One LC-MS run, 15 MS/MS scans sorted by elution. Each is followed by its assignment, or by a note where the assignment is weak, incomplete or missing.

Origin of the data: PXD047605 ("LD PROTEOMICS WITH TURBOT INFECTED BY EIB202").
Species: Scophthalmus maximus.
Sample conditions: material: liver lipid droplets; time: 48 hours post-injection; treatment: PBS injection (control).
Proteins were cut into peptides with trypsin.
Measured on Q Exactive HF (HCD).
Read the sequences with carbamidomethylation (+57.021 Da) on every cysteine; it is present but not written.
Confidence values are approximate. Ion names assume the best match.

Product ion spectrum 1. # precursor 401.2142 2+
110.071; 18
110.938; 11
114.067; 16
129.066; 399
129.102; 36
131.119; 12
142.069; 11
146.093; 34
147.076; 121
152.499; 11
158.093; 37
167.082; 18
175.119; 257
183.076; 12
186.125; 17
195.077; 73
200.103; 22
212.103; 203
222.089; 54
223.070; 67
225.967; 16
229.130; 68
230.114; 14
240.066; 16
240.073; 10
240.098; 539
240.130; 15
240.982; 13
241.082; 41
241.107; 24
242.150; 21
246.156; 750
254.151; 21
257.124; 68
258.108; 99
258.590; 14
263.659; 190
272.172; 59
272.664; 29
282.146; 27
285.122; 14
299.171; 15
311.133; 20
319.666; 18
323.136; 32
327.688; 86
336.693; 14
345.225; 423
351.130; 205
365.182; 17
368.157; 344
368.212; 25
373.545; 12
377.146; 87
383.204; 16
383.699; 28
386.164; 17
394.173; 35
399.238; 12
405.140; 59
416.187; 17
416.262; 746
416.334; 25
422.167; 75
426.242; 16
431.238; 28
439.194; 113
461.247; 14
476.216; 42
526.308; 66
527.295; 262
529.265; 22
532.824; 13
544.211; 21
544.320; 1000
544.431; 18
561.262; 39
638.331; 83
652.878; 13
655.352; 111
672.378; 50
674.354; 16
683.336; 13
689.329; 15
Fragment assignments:
y1 +R: 175.119
y2 +A: 246.156
y3 +V: 345.225
y4 +A: 416.262
y5 +Q: 544.320
y5²⁺: 272.664
y6 +Q: 672.378
y6²⁺: 336.693
b2 +EQ: 258.108
b3 +Q: 386.164
y1-NH3: 158.093
y2-NH3: 229.130
y4-NH3: 399.238
y5-NH3: 527.295
y6-NH3: 655.352
b2-H2O: 240.098
b2-NH3: 241.082
b3-H2O: 368.157
b4-H2O: 439.194
a2: 230.114
internal QA: 200.103
internal AVA: 242.150
internal QQ: 257.124
internal QAV: 299.171
Proposed peptide: EQQAVAR
Probability: 90%
Could also be: none found
Formula: C32H56N12O12
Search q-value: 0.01
Residues the ladder does not order: none

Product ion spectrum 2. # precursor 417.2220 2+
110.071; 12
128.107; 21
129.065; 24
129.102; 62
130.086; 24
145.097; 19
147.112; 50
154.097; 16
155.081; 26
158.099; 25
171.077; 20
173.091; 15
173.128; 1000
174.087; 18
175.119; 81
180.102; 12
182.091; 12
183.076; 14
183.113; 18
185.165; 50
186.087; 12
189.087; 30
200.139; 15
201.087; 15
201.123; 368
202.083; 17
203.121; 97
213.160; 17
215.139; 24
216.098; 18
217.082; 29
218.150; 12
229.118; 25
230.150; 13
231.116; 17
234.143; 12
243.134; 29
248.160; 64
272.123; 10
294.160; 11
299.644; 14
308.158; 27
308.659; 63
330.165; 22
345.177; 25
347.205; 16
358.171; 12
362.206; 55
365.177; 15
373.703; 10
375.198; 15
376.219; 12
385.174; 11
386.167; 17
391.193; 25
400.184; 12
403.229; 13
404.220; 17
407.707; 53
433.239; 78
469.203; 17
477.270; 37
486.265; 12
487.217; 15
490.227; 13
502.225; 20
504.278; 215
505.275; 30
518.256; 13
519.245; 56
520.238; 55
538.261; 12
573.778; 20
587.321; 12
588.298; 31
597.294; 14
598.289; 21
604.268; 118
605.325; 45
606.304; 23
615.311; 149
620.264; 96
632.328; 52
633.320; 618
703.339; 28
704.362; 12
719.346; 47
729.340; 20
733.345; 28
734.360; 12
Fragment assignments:
y1 +K: 147.112
y2 +T: 248.160
y3 +N: 362.206
y4 +A: 433.239
y5 +A: 504.278
y6 +E: 633.320
y7²⁺ +L: 373.703
b2 +SL: 201.123
b3 +E: 330.165
y1-H2O: 129.102
y1-NH3: 130.086
y2-H2O: 230.150
y3-NH3: 345.177
y5-H2O: 486.265
y6-H2O: 615.311
y6-H2O²⁺: 308.158
b2-H2O: 183.113
a2: 173.128
internal EA-CO: 173.091
internal EA-H2O: 183.076
internal AN: 186.087
internal EA: 201.087
internal LE-CO: 215.139
internal NT: 216.098
internal LE: 243.134
internal EAA: 272.123
internal AANT: 358.171
internal EAAN: 386.167
Proposed peptide: SLEAANTK
Probability: 99%
Could also be: none found
Formula: C34H60N10O14
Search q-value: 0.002
Residues the ladder does not order: none
Probable second peptide in the scan: MVNDAER [z=2] - y1 175.119, b2 231.116, y3 375.198, y4 490.227, y5 604.268, y6 703.339

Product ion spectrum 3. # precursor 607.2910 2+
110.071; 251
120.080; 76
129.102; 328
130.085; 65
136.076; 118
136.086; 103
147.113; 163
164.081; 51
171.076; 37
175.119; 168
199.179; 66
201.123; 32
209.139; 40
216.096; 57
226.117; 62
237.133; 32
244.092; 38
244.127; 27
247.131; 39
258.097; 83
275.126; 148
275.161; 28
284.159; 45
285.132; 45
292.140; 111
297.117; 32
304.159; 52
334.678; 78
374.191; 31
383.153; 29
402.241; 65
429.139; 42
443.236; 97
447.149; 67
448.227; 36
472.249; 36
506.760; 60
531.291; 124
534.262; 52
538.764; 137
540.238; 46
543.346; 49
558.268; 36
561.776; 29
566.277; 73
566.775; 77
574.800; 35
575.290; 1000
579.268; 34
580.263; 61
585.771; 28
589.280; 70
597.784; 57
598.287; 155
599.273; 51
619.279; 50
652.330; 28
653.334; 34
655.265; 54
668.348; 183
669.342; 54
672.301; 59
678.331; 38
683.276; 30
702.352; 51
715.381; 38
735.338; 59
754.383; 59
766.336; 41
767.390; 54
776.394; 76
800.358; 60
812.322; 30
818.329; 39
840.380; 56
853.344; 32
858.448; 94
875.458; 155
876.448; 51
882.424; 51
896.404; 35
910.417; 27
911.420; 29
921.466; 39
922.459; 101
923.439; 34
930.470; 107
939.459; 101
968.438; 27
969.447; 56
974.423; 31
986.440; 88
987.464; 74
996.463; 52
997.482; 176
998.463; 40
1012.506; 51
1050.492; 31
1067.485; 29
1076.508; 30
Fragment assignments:
y1 +R: 175.119
y2 +E: 304.159
y4 +FE: 580.263
y6 +M[+15.9949]I: 840.380
y7 +V: 939.459
y8 +H: 1076.508
y8²⁺: 538.764
b2 +HH: 275.126
b3 +V: 374.191
b7: 910.417
y6-CH4SO: 776.394
y7-CH4SO: 875.458
y7-H2O: 921.466
y8-CH4SO²⁺: 506.760
a2: 247.131
a7: 882.424
p-CH4SO²⁺: 575.290
p-H2O²⁺: 598.287
immonium H: 110.071
immonium F: 120.080
b7 M+1: 911.420
Proposed peptide: HHVM[+15.9949]IFEER
Probability: 60%
Could also be: none found

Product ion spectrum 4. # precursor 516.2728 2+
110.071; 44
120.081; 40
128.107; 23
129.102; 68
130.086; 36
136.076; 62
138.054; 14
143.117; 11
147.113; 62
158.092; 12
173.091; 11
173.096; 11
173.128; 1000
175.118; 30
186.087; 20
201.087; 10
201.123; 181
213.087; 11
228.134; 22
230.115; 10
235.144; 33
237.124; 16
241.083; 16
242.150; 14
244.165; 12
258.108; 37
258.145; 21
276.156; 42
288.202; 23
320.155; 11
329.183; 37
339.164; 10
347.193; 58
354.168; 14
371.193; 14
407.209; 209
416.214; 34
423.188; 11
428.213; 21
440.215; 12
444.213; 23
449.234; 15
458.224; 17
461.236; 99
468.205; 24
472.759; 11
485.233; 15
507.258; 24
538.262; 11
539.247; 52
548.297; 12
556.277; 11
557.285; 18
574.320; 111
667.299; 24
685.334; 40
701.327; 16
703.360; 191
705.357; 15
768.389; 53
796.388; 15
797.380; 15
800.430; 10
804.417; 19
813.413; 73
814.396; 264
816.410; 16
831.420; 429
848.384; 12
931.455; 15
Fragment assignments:
y1 +K: 147.113
y2 +E: 276.156
y3 +A: 347.193
y4 +N: 461.236
y5 +L: 574.320
y6 +E: 703.360
y7 +Q: 831.420
y7²⁺: 416.214
y8²⁺ +I: 472.759
b2 +SI: 201.123
b3 +Q: 329.183
b4 +E: 458.224
y1-H2O: 129.102
y1-NH3: 130.086
y2-H2O: 258.145
y4-NH3: 444.213
y7-H2O: 813.413
y7-NH3: 814.396
y7-H2O²⁺: 407.209
b4-H2O: 440.215
a2: 173.128
internal NA-CO: 158.092
internal AE-CO: 173.091
internal NA: 186.087
internal AE: 201.087
internal LN: 228.134
internal QE-CO: 230.115
internal IQ: 242.150
internal QE: 258.108
internal IQE: 371.193
internal ELNA: 428.213
internal QELN: 485.233
Proposed peptide: SIQELNAEK
Probability: 99%
Could also be: none found
Formula: C43H74N12O17
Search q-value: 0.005
Residues the ladder does not order: none

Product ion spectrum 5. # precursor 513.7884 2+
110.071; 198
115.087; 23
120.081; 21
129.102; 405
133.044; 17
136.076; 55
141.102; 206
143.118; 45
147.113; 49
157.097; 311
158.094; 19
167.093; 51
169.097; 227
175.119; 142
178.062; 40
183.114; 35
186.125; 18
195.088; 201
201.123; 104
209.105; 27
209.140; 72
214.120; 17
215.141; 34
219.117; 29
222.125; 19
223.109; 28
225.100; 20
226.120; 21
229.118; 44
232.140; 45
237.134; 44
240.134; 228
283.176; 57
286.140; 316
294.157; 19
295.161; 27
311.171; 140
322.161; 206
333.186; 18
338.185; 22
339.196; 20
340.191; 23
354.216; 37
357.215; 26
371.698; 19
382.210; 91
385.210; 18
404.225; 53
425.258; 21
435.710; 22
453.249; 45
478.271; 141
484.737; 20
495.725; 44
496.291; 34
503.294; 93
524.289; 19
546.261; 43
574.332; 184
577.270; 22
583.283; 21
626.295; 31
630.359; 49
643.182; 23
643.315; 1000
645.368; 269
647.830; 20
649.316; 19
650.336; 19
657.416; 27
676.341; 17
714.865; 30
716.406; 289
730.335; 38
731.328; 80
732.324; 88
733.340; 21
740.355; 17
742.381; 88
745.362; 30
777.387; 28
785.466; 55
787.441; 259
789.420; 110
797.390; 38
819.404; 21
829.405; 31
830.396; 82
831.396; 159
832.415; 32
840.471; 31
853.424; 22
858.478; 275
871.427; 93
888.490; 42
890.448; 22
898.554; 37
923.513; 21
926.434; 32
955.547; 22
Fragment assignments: none made
Proposed peptide: no confident match

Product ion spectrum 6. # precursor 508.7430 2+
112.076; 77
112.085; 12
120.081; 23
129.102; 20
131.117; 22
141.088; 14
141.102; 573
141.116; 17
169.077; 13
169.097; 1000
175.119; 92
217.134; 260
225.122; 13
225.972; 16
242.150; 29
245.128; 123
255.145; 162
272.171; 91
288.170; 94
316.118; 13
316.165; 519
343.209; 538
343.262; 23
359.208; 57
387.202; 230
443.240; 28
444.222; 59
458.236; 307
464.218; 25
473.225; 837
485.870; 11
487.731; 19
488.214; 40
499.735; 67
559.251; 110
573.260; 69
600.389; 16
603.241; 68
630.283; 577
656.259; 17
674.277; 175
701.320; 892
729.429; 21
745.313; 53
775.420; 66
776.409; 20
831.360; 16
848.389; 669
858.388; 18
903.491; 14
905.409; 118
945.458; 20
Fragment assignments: none made
Proposed peptide: no peptide assigned

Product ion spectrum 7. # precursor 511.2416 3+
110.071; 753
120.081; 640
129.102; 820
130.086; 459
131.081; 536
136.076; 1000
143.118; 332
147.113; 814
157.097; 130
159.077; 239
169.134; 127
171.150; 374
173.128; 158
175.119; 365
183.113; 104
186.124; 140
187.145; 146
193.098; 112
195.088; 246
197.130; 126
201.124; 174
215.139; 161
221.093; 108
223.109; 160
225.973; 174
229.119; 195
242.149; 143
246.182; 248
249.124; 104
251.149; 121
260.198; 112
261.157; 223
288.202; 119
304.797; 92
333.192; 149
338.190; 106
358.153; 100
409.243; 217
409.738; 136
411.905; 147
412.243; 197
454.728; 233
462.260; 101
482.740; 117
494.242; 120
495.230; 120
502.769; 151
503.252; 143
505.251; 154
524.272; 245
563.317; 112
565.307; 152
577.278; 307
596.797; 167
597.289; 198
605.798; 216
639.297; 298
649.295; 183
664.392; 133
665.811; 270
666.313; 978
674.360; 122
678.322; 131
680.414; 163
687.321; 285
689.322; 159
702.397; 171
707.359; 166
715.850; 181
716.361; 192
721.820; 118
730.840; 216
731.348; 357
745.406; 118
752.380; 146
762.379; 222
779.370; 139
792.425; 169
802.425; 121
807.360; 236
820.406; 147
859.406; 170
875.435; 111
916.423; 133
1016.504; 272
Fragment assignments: none made
Proposed peptide: none found

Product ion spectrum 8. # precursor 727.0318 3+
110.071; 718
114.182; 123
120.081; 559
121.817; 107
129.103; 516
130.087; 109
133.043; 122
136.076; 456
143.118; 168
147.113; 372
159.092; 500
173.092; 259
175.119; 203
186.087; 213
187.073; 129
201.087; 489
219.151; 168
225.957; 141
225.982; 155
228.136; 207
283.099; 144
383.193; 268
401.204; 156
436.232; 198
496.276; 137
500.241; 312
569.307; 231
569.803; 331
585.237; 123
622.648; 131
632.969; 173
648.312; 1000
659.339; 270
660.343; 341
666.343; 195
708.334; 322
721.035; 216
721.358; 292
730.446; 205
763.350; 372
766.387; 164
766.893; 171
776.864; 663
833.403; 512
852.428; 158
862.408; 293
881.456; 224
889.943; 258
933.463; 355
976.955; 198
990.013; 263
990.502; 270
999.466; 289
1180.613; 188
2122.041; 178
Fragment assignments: none made
Proposed peptide: no reliable match

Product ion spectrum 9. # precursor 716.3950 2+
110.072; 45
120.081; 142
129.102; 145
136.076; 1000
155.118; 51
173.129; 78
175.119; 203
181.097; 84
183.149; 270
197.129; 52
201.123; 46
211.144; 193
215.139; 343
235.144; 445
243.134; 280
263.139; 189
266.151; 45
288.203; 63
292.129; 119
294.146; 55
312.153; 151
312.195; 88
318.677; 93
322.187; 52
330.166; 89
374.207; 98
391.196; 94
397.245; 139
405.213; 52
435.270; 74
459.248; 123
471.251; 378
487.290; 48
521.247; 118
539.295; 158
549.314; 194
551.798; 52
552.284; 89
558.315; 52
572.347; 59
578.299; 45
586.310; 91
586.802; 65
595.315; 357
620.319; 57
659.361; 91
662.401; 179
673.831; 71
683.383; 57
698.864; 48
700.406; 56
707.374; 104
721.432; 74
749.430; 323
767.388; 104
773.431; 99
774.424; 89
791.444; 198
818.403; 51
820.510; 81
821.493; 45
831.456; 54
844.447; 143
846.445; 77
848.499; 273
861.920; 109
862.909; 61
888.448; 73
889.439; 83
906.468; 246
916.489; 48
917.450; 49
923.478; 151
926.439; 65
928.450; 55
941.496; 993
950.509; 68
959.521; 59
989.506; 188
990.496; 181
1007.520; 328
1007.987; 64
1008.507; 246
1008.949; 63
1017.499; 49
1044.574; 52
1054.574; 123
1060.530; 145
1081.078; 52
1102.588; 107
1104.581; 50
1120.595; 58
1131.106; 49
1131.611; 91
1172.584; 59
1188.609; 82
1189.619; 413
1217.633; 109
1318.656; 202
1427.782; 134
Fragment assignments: none made
Proposed peptide: no peptide assigned
A peptide near this m/z would explain some peaks: RPEGVPLVYESFNWQHGVFVGASMR [z=4] - y1 175.119, y5 521.247, b5 539.295, y6 620.319, b7 749.430, y7 767.388, b8 848.499, y9 923.478, y10 1060.530

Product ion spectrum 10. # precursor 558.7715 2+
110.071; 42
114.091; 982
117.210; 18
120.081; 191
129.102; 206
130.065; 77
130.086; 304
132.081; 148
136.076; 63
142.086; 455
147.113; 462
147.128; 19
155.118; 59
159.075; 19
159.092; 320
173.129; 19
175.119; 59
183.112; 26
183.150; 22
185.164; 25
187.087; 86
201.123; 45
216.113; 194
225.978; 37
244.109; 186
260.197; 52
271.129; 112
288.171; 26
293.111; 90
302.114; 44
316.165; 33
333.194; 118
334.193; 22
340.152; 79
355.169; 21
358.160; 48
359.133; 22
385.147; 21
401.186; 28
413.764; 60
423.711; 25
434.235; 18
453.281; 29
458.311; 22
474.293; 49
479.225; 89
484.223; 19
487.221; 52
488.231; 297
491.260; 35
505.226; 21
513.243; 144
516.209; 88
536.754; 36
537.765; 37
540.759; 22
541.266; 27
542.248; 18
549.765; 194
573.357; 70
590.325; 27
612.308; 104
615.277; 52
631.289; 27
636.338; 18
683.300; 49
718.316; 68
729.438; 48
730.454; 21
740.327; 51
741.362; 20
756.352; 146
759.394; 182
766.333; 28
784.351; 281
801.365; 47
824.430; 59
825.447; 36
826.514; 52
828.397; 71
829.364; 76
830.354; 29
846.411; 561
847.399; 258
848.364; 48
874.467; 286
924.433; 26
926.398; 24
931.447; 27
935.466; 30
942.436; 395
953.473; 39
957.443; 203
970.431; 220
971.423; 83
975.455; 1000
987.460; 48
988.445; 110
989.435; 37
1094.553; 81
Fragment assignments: none made
Proposed peptide: unidentified

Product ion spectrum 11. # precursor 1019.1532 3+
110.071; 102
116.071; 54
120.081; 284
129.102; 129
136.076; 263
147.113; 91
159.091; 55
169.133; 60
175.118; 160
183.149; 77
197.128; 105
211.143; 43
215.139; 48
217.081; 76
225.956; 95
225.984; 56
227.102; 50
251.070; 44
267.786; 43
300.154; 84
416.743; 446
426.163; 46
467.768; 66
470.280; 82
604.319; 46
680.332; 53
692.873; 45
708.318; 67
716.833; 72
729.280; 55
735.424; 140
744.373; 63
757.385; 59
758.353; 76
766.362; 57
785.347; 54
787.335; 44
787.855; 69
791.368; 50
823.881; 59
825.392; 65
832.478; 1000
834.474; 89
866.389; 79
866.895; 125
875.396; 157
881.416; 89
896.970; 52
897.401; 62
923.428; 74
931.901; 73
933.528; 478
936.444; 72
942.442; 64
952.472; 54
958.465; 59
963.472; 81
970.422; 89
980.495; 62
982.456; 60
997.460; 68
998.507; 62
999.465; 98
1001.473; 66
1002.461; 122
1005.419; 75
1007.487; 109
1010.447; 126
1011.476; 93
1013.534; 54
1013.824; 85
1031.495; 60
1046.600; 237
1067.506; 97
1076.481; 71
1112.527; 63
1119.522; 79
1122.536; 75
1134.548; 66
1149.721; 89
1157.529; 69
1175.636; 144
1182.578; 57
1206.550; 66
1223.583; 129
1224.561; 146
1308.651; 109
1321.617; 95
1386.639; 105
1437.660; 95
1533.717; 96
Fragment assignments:
y1 +R: 175.118
y7: 735.424
y8 +P: 832.478
y8²⁺: 416.743
y9 +T: 933.528
y10 +I: 1046.600
y11 +E: 1175.636
b2 +DT: 217.081
b12: 1223.583
b13 +Y: 1386.639
b14 +F: 1533.717
b16²⁺ +DT: 875.396
b18²⁺ +ME: 1005.419
b10-H2O: 1001.473
b10-NH3: 1002.461
b12-NH3: 1206.550
b14-H2O²⁺: 758.353
b16-H2O²⁺: 866.389
b16-NH3²⁺: 866.895
b17-H2O²⁺: 931.901
internal PL-CO: 183.149
internal IT-H2O: 197.128
internal PL: 211.143
internal IT: 215.139
internal YFD: 426.163
immonium H: 110.071
immonium F: 120.081
immonium Y: 136.076
Proposed peptide: DTPLGNHGNIGFYFDTMEITPPAVGVHR
Probability: 90%
Could also be: none found
Formula: C137H203N37O41S
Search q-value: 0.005
Protein's organism: Scophthalmus maximus
Residues the ladder does not order: D1-T2, P3-F12, D15-T16, P22-H27

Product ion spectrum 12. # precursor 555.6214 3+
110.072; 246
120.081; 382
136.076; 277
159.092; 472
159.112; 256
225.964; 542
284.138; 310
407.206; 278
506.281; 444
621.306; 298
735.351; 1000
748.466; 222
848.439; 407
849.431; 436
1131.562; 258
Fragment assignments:
y3 +MTR: 407.206
y4 +V: 506.281
y5 +D: 621.306
y6 +N: 735.351
y7 +I: 848.439
y9 +PW: 1131.562
a2: 159.112
immonium Y: 136.076
immonium W: 159.092
Proposed peptide: VSAYIPWINDVMTR
Probability: 90%
Could also be: none found
Formula: C76H117N19O21S
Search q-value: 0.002
Residues the ladder does not order: V1-I5, P6-W7, M12-R14

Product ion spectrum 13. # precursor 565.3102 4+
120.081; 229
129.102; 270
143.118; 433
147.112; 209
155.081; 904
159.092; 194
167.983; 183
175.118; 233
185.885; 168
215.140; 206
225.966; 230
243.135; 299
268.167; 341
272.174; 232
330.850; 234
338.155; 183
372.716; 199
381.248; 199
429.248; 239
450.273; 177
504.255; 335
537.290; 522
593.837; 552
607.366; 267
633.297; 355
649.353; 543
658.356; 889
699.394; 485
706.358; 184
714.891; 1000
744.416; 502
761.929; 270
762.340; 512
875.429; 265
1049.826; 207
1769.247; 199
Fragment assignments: none made
Proposed peptide: unknown

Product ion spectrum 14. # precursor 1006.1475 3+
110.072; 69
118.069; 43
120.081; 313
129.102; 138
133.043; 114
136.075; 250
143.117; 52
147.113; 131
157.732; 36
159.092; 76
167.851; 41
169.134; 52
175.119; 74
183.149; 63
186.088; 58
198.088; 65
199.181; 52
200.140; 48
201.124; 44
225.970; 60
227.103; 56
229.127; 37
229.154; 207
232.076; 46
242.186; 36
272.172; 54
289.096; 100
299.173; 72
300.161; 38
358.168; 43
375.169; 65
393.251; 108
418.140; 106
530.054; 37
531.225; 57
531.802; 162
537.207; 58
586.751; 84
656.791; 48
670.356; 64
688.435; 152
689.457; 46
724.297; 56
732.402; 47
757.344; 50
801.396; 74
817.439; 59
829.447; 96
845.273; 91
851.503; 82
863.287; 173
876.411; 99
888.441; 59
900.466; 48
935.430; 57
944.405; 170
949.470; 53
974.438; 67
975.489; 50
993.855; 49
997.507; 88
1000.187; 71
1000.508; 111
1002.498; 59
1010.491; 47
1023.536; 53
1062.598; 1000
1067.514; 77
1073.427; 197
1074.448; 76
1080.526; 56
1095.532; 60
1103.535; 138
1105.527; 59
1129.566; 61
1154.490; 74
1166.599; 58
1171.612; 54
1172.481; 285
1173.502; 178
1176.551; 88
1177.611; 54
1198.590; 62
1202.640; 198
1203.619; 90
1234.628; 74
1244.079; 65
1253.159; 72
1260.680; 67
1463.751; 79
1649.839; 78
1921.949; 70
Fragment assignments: none made
Proposed peptide: unidentified

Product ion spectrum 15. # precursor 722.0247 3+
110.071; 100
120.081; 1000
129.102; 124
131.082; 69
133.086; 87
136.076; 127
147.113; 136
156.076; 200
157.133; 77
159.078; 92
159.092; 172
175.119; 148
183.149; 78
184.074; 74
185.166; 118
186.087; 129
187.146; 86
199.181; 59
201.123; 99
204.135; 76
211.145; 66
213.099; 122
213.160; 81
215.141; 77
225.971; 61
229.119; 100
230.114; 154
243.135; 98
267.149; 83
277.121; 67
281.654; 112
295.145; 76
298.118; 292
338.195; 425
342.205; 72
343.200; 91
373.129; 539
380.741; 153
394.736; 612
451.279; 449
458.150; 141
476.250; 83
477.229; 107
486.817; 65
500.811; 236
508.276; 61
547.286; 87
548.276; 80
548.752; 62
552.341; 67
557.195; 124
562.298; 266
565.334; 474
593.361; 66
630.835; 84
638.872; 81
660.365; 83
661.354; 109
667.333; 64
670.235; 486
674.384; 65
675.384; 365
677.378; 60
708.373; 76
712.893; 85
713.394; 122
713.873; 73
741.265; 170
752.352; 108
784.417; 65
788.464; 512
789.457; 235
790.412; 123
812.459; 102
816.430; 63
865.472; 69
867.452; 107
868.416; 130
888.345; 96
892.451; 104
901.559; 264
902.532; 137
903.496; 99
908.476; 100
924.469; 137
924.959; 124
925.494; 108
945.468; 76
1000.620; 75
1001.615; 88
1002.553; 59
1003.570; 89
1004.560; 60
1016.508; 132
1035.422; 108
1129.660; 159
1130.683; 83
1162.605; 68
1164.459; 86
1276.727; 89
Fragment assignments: none made
Proposed peptide: unknown